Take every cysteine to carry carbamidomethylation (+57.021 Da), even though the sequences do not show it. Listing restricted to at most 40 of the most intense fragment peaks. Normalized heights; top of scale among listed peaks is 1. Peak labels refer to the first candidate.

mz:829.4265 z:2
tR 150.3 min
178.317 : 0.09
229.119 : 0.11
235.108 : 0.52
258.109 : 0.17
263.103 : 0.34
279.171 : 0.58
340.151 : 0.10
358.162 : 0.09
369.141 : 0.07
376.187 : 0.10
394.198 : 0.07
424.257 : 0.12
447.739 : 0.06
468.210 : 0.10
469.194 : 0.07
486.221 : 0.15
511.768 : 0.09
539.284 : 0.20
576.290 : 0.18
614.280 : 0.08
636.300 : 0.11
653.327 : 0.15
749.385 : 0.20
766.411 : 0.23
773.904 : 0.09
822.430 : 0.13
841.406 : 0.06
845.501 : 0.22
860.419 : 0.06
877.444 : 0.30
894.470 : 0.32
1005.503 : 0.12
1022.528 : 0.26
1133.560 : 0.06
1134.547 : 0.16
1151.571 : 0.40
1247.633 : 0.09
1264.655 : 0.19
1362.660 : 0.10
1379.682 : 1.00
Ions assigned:
  279.17 y2 +FL
  394.20 y3 +D
  773.90 y13(2+)
  424.26 b4
  539.28 b5 +D
  653.33 b6 +N
  766.41 b7 +L
  894.47 b8 +Q
  447.74 b8(2+)
  1022.53 b9 +Q
  511.77 b9(2+)
  1151.57 b10 +E
  576.29 b10(2+)
  1264.66 b11 +I
  1379.68 b12 +D
  376.19 y3-H2O
  636.30 b6-NH3
  749.39 b7-NH3
  877.44 b8-NH3
  1005.50 b9-NH3
  1133.56 b10-H2O
  1134.55 b10-NH3
  1247.63 b11-NH3
  1362.66 b12-NH3
  229.12 LD internal
  235.11 DF-CO internal
  258.11 QE internal
  263.10 DF internal
  340.15 EID-H2O internal
  358.16 EID internal
  486.22 QEID internal
Top hit: (pyro)-QAKLDNLQQEIDFL (confident, 99%)
Formula: C74H116N18O25 | Calculated monoisotopic mass: 1656.8359 Da | Mass error: +1.5 ppm | Cleavages seen: 10 of 13 | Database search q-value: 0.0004 | Source protein: Keratin, type II cytoskeletal 1 (KRT1, P04264) | Precursor neutral mass: 1656.838 Da

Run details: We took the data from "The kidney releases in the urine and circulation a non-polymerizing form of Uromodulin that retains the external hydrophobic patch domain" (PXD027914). The sample is from Homo sapiens. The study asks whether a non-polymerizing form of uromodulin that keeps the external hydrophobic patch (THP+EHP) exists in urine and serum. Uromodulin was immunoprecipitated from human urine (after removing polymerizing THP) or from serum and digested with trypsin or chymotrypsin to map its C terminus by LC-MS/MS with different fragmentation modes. Experimental condition: method: Orbitrap Fusion Lumos, chymotrypsin digest, EThcD. Proteins were cut into peptides with chymotrypsin. The data were collected using HCD fragmentation.